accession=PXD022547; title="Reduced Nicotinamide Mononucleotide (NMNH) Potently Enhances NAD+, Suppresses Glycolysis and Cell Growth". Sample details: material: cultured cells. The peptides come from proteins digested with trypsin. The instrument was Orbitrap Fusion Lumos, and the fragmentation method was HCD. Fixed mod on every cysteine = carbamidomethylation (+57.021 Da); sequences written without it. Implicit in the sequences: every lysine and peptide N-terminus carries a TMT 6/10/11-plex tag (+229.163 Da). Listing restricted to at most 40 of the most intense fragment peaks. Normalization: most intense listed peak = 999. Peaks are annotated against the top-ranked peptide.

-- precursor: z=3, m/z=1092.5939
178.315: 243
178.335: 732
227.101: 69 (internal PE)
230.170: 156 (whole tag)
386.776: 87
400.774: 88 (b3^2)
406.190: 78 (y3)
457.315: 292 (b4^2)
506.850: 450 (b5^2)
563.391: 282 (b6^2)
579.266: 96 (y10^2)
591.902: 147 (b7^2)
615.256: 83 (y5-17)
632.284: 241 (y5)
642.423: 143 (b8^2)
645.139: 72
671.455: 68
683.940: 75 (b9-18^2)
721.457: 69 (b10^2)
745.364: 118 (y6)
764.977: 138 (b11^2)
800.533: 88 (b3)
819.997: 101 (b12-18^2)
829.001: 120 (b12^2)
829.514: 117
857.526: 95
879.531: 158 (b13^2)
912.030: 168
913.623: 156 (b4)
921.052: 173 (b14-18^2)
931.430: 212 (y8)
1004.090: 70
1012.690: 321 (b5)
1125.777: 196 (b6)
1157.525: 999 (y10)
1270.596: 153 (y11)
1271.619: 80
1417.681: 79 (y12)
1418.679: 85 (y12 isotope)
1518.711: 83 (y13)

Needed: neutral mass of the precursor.
The m/z less the proton mass (1.00728), all multiplied by 3, is 3274.760 Da.

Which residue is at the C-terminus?
The residue is arginine (R).

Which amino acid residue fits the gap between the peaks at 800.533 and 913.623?
A gap of 113.090 fits leucine or isoleucine (L/I), residue mass 113.084.

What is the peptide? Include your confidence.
{"KNVLVIGTTGSQTTFLPEGELPECAR": 0.99}